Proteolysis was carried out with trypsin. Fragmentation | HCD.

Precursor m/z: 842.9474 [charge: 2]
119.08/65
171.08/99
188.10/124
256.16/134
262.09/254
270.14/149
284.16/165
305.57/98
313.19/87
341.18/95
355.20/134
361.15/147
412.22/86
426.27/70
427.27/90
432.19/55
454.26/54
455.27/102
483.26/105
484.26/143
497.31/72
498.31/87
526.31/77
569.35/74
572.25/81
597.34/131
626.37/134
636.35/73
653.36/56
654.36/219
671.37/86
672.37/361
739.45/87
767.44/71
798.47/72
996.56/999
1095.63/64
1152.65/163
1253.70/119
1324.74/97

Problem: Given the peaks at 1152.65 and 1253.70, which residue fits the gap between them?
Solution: A difference of 101.05 is observed; it matches threonine (T), residue mass 101.05.

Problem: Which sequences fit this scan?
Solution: TC[+57.0215]VATGVPTPIINWR (0.99)

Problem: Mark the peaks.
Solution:
m/z 996.56: y8
m/z 262.09: b2
m/z 654.36: y12-NH3++
m/z 1152.65: y10
m/z 361.15: b3
m/z 355.20: internal TGVP
m/z 1253.70: y11
m/z 1324.74: y12
m/z 572.25: b6-H2O
m/z 798.47: y6
m/z 1095.63: y9
m/z 432.19: b4